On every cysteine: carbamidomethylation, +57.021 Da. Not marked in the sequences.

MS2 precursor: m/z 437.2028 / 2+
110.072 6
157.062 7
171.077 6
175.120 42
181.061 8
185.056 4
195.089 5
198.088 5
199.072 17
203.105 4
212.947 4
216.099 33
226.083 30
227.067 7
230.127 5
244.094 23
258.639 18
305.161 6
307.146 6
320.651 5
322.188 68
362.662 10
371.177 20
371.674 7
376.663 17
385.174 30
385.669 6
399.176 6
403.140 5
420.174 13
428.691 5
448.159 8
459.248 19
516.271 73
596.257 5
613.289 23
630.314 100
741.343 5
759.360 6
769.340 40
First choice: NENGHFR
Reliability: 0.99
Other candidates: none close
Chemical formula: C36H52N14O12; Monoisotopic mass: 872.3889 Da; Share of listed intensity explained: 70%; Bond coverage: 6 of 6; Protein match: Neuropilin-1 (NRP1, O14786); Residues: 94-100; Order not fixed by the main ion series: none
Identified fragments: {"y1": 175.120, "y2": 322.188, "y3": 459.248, "y4": 516.271, "y4^2+": 258.639, "y5": 630.314, "y6": 759.360, "b2": 244.094, "y2-NH3": 305.161, "y5-NH3": 613.289, "y5-NH3^2+": 307.146, "y6-H2O": 741.343, "y6-H2O^2+": 371.177, "b2-H2O": 226.083, "b2-NH3": 227.067, "a2": 216.099, "prec-NH3^2+": 428.691, "GH internal": 195.089, "Imm-H": 110.072}

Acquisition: The sample under study is from Homo sapiens. Frag. method: HCD.